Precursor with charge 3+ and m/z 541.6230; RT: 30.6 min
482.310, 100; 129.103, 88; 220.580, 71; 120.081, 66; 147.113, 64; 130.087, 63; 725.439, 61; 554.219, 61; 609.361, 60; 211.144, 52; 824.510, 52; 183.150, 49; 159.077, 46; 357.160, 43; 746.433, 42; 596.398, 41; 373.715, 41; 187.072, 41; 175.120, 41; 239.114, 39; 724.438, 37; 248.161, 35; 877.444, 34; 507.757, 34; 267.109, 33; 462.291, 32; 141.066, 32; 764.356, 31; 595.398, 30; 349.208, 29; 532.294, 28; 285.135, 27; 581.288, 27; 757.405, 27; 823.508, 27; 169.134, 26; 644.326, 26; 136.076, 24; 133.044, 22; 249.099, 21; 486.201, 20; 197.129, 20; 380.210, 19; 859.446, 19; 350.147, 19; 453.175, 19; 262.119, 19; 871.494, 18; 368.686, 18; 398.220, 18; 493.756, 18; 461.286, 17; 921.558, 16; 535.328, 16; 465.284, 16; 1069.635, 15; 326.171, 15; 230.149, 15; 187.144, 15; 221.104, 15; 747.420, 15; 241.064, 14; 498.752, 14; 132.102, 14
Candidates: {"GEEHTPIIHFLTTK": "99%"}
Modifications: none | Calculated mass: 1621.8464 Da | Precursor mass error: +0.5 ppm | Intensity explained: 44% | Bonds covered: 10 of 13 | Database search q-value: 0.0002 | Source protein: Multi-pass transmembrane protein (BN1205_070580, B9PQM0) | Location: 58-71 | Taxon: Toxoplasma gondii
Peak assignments:
482.310, 100 = n/a; 129.103, 88 = y1-H2O; 220.580, 71 = n/a; 120.081, 66 = Imm-F; 147.113, 64 = y1; 130.087, 63 = y1-NH3; 725.439, 61 = n/a; 554.219, 61 = b5; 609.361, 60 = y5; 211.144, 52 = n/a; 824.510, 52 = n/a; 183.150, 49 = n/a; 159.077, 46 = a2; 357.160, 43 = n/a; 746.433, 42 = y6; 596.398, 41 = n/a; 373.715, 41 = y6 2+; 187.072, 41 = b2; 175.120, 41 = n/a; 239.114, 39 = n/a; 724.438, 37 = n/a; 248.161, 35 = y2; 877.444, 34 = b8; 507.757, 34 = b9 2+; 267.109, 33 = n/a; 462.291, 32 = y4; 141.066, 32 = n/a; 764.356, 31 = b7; 595.398, 30 = n/a; 349.208, 29 = y3; 532.294, 28 = n/a; 285.135, 27 = n/a; 581.288, 27 = b10 2+; 757.405, 27 = n/a; 823.508, 27 = n/a; 169.134, 26 = n/a; 644.326, 26 = n/a; 136.076, 24 = n/a; 133.044, 22 = n/a; 249.099, 21 = n/a; 486.201, 20 = n/a; 197.129, 20 = n/a; 380.210, 19 = n/a; 859.446, 19 = b8-H2O; 350.147, 19 = n/a; 453.175, 19 = b4; 262.119, 19 = n/a; 871.494, 18 = n/a; 368.686, 18 = n/a; 398.220, 18 = internal IHF; 493.756, 18 = n/a; 461.286, 17 = internal PIIH; 921.558, 16 = n/a; 535.328, 16 = y9 2+; 465.284, 16 = n/a; 1069.635, 15 = y9; 326.171, 15 = n/a; 230.149, 15 = y2-H2O; 187.144, 15 = n/a; 221.104, 15 = n/a; 747.420, 15 = n/a; 241.064, 14 = n/a; 498.752, 14 = b9-H2O 2+; 132.102, 14 = n/a

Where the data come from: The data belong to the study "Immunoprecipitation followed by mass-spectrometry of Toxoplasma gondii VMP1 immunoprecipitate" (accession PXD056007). Sample organism: Toxoplasma gondii RH. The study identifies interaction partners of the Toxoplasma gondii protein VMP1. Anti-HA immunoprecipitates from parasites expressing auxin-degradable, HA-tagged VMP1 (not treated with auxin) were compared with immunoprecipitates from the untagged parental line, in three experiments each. Conditions of this sample: strain: RH TIR1; material: tachyzoites grown in human foreskin fibroblasts; genotype: VMP1 auxin-inducible degron, HA-tagged; treatment: no auxin (IAA); time: 48 h post-infection; extract: anti-HA immunoprecipitate. Proteolytic enzyme: trypsin. Recorded with HCD fragmentation (instrument: Q Exactive HF).